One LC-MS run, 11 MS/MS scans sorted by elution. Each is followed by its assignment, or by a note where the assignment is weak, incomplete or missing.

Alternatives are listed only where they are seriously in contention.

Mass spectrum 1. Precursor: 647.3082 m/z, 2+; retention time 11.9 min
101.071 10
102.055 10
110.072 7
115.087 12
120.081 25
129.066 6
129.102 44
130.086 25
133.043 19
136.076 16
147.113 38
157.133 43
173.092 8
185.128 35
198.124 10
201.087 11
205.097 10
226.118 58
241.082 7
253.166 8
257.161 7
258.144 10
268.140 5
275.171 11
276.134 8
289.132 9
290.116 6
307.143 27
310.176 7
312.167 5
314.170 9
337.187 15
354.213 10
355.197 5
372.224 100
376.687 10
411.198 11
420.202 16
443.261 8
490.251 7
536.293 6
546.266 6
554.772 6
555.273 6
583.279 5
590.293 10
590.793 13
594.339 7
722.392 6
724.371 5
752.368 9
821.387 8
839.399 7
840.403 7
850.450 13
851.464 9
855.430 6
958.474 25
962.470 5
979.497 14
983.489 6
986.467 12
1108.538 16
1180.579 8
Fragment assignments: y1 147.113, y2 307.143, b4 536.293, b5(2+) 312.167, b6 752.368, b6(2+) 376.687, b7 839.399, b7(2+) 420.202, b8 986.467, y1-18 129.102, y1-17 130.086, y2-18 289.132, y2-17 290.116, b2-17 253.166, b7-18 821.387, b7-18(2+) 411.198, a6 724.371, a8 958.474, imm. E 102.055, imm. H 110.072, imm. F 120.081, imm. C(cam) 133.043, b7 13C 840.403
First choice: LREHSESFC[+57.0215]K as its M+1 isotope, 0.99
Matched intensity: 38%; Order not fixed by the main ion series: L1-H4

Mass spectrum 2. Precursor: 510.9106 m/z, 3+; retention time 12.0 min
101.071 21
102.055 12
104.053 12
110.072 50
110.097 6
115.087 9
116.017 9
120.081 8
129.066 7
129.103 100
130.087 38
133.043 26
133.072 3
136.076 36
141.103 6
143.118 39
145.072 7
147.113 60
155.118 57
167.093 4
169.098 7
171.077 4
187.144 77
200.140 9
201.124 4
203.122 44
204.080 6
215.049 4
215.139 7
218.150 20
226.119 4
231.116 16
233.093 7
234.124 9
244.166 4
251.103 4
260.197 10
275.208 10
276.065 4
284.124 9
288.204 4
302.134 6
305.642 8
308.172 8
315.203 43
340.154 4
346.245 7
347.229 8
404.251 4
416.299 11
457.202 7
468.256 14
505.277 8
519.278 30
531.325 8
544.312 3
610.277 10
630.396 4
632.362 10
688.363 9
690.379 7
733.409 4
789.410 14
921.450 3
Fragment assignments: y1 147.113, y2 275.208, y3 346.245, y6 690.379, y8 921.450, b2 308.172, b5 610.277, b5(2+) 305.642, y1-18 129.103, y1-17 130.087, y5-17 544.312, a1 143.118, imm. E 102.055, imm. M 104.053, imm. H 110.072, imm. C(cam) 133.043
First choice: [+57.0215]-IHMGNC[+57.0215]AENTAKK, 0.55; alternatively IH[+57.0215]MGNC[+57.0215]AENTAKK, 0.10
The fragments leave the site open.

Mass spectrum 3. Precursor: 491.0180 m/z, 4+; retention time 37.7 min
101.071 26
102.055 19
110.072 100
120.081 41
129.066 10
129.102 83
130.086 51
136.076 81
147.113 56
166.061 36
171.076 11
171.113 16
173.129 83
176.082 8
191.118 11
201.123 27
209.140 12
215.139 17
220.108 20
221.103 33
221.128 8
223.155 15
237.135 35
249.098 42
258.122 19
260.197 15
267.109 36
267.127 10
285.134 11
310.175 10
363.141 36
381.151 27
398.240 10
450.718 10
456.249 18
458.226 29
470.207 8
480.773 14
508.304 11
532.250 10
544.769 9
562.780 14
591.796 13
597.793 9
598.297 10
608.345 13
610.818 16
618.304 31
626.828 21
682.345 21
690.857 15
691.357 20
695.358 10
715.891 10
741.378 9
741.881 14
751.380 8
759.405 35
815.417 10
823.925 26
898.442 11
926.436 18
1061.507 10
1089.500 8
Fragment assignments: y1 147.113, y9(2+) 508.304, y11(2+) 608.345, y13(2+) 715.891, y14(2+) 759.405, y15(2+) 823.925, b2 201.123, y1-18 129.102, y1-17 130.086, y15-17(2+) 815.417, b13-18(2+) 690.857, b13-17(2+) 691.357, a2 173.129, imm. Q 101.071, imm. E 102.055
First choice: ISLESSQAEPVRTRASTK as its M+1 isotope, 0.90
Matched intensity: 33%; Order not fixed by the main ion series: I1-S2, S6-Q7, A8-E9, P10-T17

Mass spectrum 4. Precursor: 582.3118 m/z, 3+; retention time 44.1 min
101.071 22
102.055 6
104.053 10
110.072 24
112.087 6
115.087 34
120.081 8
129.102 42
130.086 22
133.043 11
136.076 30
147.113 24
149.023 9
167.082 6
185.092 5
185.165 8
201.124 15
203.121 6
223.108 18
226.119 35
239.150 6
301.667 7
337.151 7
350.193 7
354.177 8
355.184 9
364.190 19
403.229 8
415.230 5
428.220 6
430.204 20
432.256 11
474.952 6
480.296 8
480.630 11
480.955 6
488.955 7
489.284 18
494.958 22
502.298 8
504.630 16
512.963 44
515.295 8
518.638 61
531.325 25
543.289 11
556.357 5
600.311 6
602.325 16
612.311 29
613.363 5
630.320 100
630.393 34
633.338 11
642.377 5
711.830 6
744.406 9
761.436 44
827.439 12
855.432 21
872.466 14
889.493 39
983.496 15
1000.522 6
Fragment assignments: y1 147.113, y3 432.256, y4 531.325, y5 630.393, y6 761.436, y7 889.493, b4 430.204, b5 543.289, b6 630.320, b7(2+) 364.190, b8 855.432, b8(2+) 428.220, b9 983.496, y1-18 129.102, y1-17 130.086, y3-17 415.230, y5-17 613.363, y6-17 744.406, y7-17 872.466, y8-17 1000.522, b6-18 612.311, b7-18(2+) 355.184, a5 515.295, a6 602.325, a8 827.439, internal-SP-18 167.082, internal-SP 185.092, internal-LS 201.124, internal-PQ 226.119, internal-PQQ 354.177, imm. Q 101.071, imm. E 102.055, imm. M 104.053, imm. R-17 112.087
First choice: GTRDLSPQQMVVREK as its M+1 isotope, 0.99
Matched intensity: 61%; Order not fixed by the main ion series: G1-D4, R13-E14

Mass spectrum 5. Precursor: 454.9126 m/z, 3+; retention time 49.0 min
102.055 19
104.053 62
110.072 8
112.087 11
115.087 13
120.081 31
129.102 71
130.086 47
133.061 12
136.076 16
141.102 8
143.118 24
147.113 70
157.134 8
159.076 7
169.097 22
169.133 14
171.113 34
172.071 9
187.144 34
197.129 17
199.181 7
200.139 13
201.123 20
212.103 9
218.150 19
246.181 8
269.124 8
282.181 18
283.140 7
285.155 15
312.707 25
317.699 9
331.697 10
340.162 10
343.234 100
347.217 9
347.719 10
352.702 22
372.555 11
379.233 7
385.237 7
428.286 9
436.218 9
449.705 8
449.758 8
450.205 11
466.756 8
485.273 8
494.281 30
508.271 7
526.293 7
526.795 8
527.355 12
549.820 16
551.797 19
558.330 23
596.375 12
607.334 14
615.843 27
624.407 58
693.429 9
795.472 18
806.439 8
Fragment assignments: y1 147.113, y2 218.150, y9(2+) 558.330, y9(3+) 372.555, y10(2+) 615.843, b8(2+) 508.271, y1-18 129.102, y1-17 130.086, y2-18 200.139, y2-17 201.123, y9-17(2+) 549.820, y10-17(2+) 607.334, imm. E 102.055, imm. M 104.053, imm. R-17 112.087
First choice: MDERTLLREAK as its M+1 isotope, 0.99
Matched intensity: 36%; Order not fixed by the main ion series: E3-R8

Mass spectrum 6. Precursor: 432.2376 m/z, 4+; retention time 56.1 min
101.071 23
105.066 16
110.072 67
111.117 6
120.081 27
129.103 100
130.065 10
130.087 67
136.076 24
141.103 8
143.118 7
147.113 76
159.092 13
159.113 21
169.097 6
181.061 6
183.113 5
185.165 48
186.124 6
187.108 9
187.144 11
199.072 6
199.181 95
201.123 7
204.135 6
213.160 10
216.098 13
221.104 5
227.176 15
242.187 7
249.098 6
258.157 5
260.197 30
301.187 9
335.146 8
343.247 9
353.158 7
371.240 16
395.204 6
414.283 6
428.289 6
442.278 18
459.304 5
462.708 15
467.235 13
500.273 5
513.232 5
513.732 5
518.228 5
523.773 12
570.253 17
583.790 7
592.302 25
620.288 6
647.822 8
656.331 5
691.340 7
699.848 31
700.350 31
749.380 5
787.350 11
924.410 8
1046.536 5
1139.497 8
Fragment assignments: y1 147.113, y2 260.197, y9 1046.536, y9(2+) 523.773, y10(2+) 592.302, y10(3+) 395.204, y11(2+) 656.331, y12(2+) 699.848, y13(2+) 749.380, b2 227.176, y1-18 129.103, y1-17 130.087, y2-18 242.187, y10-17(2+) 583.790, y11-17(2+) 647.822, y12-17(2+) 691.340, a2 199.181, internal-VS-28 159.113, internal-VS-18 169.097, internal-IV-28 185.165, internal-VS 187.108, internal-IV 213.160, internal-SQ 216.098, internal-SQH-18 335.146, internal-SQH 353.158, imm. Q 101.071, imm. H 110.072, imm. W 159.092, y12(2+) 13C 700.350
First choice: LIVSQHSREGWGNLK as its M+2 isotope, 0.99
Matched intensity: 70%; Order not fixed by the main ion series: S7-N13

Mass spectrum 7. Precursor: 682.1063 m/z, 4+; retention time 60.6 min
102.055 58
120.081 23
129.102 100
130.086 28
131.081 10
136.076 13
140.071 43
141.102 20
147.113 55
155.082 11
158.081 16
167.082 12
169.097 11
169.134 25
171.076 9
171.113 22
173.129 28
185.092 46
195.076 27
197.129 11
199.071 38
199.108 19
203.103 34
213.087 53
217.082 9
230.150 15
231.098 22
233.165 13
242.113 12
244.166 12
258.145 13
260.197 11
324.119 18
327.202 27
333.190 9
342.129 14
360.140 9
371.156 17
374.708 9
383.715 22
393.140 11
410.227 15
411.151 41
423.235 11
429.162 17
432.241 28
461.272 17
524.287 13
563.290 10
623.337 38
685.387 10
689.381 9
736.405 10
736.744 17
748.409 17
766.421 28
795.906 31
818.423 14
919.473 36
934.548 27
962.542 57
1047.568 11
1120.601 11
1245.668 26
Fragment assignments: y1 147.113, y2 260.197, y4 461.272, y6 689.381, y7 818.423, y8 919.473, y9 1047.568, y9(2+) 524.287, y11 1245.668, y11(2+) 623.337, y21(3+) 736.405, b2 231.098, b3 360.140, y1-18 129.102, y1-17 130.086, b2-18 213.087, b3-18 342.129, b4-18 429.162, a1 102.055, a2 203.103, internal-PGS 242.113, internal-PTK 327.202, y21(3+) 13C 736.744
First choice: ETESAPGSPRAVTPVPTKTEEVSNLK as its M+1 isotope, 0.90
Matched intensity: 44%; Order not fixed by the main ion series: E1-T2, S4-A5, P6-V15, P16-T17, E21-V22, S23-N24

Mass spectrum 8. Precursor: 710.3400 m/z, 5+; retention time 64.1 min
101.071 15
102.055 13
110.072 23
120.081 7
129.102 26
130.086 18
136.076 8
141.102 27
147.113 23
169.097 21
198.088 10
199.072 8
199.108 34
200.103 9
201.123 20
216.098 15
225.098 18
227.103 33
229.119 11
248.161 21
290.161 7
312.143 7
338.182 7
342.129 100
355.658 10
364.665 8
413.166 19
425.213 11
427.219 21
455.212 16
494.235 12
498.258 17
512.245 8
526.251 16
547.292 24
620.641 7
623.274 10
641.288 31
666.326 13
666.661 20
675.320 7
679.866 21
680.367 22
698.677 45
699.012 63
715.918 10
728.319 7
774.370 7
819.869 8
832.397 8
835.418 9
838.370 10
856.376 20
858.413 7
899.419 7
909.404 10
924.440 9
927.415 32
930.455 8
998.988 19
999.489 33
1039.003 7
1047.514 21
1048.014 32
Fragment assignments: y1 147.113, y2 248.161, y5 547.292, y19(2+) 998.988, y19(3+) 666.326, y20(2+) 1047.514, y20(3+) 698.677, b2 225.098, b3 338.182, b4 425.213, b5 512.245, b6 641.288, b7 728.319, b7(2+) 364.665, b8 856.376, b9 927.415, y1-18 129.102, y1-17 130.086, y20-17(2+) 1039.003, b5-18 494.235, b6-18 623.274, b6-18(2+) 312.143, b7-18(2+) 355.658, b8-18 838.370, b9-18 909.404, a9 899.419, internal-PED 342.129, internal-APED 413.166, internal-PEDI 455.212, internal-PEDIA 526.251, imm. Q 101.071, imm. E 102.055, imm. H 110.072, imm. Y 136.076, y19(3+) 13C 666.661, y20(3+) 13C 699.012, y19(2+) 13C 999.489, y20(2+) 13C 1048.014
First choice: HSLSSESQAPEDIAPPGSSPHANRGYQPTPAMTK as its M+2 isotope, 0.75; alternatively HSLSSESQAPEDIAPPGSSPHAN[+0.9840]RGYQPTPAMTK as its M+1 isotope, 0.10
Either deamidation, or the instrument picked a heavier isotope.

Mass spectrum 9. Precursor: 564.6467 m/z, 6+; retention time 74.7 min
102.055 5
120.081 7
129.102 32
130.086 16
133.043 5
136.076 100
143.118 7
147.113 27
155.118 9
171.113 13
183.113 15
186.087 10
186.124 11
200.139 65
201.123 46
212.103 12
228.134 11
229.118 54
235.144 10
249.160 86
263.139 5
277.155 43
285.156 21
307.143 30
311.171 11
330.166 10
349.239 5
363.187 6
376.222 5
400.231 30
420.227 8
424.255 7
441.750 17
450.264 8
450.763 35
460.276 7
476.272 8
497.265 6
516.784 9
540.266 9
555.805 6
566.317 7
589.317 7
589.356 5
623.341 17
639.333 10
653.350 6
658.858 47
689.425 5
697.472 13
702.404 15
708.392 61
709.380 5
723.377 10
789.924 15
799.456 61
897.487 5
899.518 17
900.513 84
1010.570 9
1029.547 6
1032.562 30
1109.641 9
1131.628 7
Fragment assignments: nothing assigned
First choice: unassigned

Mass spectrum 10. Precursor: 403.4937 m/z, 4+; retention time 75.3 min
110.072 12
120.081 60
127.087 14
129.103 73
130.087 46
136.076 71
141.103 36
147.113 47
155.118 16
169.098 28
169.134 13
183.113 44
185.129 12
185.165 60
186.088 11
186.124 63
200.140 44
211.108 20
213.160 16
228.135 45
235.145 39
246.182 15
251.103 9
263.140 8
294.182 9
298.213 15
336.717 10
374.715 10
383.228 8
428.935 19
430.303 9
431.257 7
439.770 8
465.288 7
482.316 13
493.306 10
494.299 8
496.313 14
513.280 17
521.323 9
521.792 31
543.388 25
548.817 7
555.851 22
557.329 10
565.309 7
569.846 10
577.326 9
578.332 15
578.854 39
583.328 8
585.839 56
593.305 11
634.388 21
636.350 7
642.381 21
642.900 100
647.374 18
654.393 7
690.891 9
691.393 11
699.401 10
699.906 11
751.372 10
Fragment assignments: y1 147.113, y5(2+) 336.717, y9(2+) 557.329, y10(2+) 585.839, y11(2+) 642.381, y12(2+) 699.401, b2 213.160, y1-18 129.103, y1-17 130.087, y9-17(2+) 548.817, y10-17(2+) 577.326, y12-17(2+) 690.891, a2 185.165, y12-17(2+) 13C 691.393, y12(2+) 13C 699.906
First choice: VLNLGQALERRVNK as its M+1 isotope, 0.99
Matched intensity: 27%; Order not fixed by the main ion series: V1-L2, Q6-E9, R10-N13

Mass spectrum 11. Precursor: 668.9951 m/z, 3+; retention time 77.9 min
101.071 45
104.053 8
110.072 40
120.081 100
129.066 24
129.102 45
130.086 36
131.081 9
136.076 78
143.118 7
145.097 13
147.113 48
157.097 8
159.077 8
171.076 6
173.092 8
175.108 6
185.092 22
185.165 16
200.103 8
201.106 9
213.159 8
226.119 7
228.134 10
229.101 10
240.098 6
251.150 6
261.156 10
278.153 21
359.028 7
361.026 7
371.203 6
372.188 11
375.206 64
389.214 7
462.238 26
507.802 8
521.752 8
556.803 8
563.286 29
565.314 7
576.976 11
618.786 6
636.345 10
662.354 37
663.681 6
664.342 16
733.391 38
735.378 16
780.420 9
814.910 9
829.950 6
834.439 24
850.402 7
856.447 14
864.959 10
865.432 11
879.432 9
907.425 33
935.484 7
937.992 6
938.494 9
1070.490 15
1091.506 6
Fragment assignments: y1 147.113, y2 278.153, y3 375.206, y4 462.238, y5 563.286, y6 662.354, y7 733.391, y8 834.439, y9 935.484, b2 159.077, b7 664.342, b8 735.378, b9 850.402, b10 907.425, b11 1070.490, y1-18 129.102, y1-17 130.086, a2 131.081, a7 636.345, a10 879.432, internal-TA-28 145.097, internal-SP-28 157.097, internal-TA 173.092, internal-SP 185.092, internal-PM-28 201.106, internal-PM 229.101, internal-HL 251.150, imm. M 104.053, imm. H 110.072, imm. Y 136.076
First choice: ASTGPHLAN[+0.9840]GYTTAVTSPMK, 0.99
Precursor error: +0.6 ppm; Matched intensity: 62%; Order not fixed by the main ion series: A1-S2, T3-L7

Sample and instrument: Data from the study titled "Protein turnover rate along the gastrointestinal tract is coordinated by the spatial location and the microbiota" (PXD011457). The sample was obtained from Mus musculus. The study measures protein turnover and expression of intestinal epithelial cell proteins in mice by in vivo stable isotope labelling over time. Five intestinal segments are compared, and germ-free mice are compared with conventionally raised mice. Sample details: fraction: SAX fraction pH 11. Cleavage enzyme: trypsin. Precursor fragmentation: HCD.